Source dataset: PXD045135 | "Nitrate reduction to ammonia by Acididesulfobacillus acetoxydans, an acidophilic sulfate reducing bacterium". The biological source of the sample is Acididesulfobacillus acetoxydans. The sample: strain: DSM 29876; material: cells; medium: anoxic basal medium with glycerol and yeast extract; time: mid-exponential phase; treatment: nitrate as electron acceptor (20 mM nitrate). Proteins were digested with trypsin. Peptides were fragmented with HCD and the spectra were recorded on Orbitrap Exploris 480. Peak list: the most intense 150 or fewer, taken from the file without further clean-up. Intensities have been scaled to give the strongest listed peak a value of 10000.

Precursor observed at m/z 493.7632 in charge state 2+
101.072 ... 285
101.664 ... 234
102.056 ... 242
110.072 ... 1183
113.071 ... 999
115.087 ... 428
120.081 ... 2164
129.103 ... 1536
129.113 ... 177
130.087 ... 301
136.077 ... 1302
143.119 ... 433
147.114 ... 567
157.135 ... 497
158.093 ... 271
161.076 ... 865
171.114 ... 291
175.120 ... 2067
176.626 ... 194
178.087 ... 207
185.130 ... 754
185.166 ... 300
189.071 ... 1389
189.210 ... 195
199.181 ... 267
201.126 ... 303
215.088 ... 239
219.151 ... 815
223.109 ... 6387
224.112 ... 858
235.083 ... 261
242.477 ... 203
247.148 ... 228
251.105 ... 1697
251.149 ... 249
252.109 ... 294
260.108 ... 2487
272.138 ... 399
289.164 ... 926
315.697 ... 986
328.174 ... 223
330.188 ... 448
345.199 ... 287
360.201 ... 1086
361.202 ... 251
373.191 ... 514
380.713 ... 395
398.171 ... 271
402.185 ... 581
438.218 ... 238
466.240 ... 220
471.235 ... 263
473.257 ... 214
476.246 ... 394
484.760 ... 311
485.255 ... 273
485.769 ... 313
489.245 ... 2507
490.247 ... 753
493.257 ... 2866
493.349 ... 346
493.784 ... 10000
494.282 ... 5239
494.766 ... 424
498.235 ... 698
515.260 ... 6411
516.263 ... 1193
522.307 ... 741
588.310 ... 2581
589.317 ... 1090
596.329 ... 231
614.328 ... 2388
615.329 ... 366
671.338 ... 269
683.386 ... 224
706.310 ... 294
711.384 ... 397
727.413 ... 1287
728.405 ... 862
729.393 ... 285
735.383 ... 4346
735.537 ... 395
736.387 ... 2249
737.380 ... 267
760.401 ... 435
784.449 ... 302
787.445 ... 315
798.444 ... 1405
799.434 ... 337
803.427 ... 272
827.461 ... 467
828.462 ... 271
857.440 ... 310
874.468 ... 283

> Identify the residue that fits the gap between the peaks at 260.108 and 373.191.
The spacing of 113.083 matches leucine or isoleucine (L/I), whose residue mass is 113.084.

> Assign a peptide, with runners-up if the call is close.
GMALVPENR
Assignment confidence: 99%

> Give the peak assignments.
[(515.260, "y4"), (260.108, "b3"), (614.328, "y5"), (175.120, "y1"), (798.444, "y7"), (189.071, "b2"), (727.413, "y6"), (516.263, "y4 iso1"), (289.164, "y2"), (161.076, "a2"), (498.235, "y4-NH3"), (373.191, "b4"), (272.138, "y2-NH3"), (615.329, "y5 iso1"), (484.760, "p-H2O^2"), (345.199, "a4"), (158.093, "y1-NH3"), (102.056, "immonium E"), (129.113, "immonium R")]
Another precursor seems to contribute: SYFVEANR, 2+, precursor 493.24. Ions: b2 251.105, y3 360.201, b3 398.171, y4 489.245, y5 588.310, y6 735.383